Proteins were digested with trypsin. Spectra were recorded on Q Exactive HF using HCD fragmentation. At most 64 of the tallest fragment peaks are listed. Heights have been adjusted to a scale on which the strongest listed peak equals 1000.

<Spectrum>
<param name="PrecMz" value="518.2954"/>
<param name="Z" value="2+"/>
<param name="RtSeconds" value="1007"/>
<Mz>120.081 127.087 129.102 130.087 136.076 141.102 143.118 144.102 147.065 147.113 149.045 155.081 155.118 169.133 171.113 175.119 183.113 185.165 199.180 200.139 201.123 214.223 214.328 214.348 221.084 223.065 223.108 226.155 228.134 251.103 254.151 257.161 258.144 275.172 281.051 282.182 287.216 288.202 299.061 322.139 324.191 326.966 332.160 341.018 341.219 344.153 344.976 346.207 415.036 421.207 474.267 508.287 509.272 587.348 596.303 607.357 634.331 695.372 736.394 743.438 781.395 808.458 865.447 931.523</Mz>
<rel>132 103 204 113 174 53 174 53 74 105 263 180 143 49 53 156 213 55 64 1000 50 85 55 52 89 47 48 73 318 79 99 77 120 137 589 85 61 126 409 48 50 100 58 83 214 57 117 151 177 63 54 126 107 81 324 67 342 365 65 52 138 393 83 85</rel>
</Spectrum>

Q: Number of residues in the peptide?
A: 9 residues.

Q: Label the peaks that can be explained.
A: y1+ at 147.11 | y2+ at 275.17 | y3+ at 346.21 | y4+ at 509.27 | y5+ at 596.30 | y6+ at 695.37 | y7+ at 808.46 | b2+ at 228.13 | b3+ at 341.22 | y1-H2O+ at 129.10 | y1-NH3+ at 130.09 | y2-H2O+ at 257.16 | y2-NH3+ at 258.14 | b3-NH3+ at 324.19 | a2+ at 200.14 | int(SYA) at 322.14 | int(VSYA) at 421.21 | Y immonium at 136.08

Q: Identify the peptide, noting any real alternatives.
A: NLLVSYAQK, very strong, 99%

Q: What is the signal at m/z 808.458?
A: m/z 808.458: y7+, the last 7 residues (LVSYAQK), charge 1+.

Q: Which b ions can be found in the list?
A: b2 and b3.

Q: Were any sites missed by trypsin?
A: None present.